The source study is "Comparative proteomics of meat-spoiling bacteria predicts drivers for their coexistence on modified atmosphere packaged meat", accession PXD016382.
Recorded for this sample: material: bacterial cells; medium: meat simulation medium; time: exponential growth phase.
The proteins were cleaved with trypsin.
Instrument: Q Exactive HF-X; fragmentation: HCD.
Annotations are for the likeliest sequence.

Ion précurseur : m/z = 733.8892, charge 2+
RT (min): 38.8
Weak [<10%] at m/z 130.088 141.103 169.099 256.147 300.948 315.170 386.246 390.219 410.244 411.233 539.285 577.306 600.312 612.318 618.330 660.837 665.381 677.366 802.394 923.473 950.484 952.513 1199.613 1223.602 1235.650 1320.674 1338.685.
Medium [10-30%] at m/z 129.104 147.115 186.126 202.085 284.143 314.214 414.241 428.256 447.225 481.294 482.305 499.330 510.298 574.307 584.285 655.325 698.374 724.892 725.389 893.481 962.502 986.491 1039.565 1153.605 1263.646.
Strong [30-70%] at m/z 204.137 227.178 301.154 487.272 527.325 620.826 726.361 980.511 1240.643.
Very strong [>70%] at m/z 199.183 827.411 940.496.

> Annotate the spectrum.
mz,ion
147.115,y1 +K
204.137,y2 +G
390.219,y3 +W
487.272,y4 +P
574.307,y5 +S
802.394,y7 +PM
986.491,y9 +PS
1199.613,y11 +GR
600.312,y11++
698.374,y13++ +PV
169.099,b2 +AP
481.294,b5 +VGR
665.381,b7 +PS
893.481,b9 +PM
980.511,b10 +S
539.285,b11++ +P
1263.646,b12 +W
1320.674,b13 +G
660.837,b13++
129.104,y1-H2O
130.088,y1-NH3
186.126,y2-H2O
962.502,b10-H2O
141.103,a2
952.513,a10
1235.650,a12
724.892,precursor-H2O++
725.389,precursor-H2O++ isotope

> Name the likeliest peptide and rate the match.
APVGRPSPMSPWGK
Conf.: almost certain
Looks chimeric with: LISNVITAAHNEGK (2+), giving b2 227.178, b3 314.214, b4 428.256, y4 447.225, b5 527.325, y5 584.285, y6 655.325, y7 726.361, y8 827.411, y9 940.496, y10 1039.565, y11 1153.605, y12 1240.643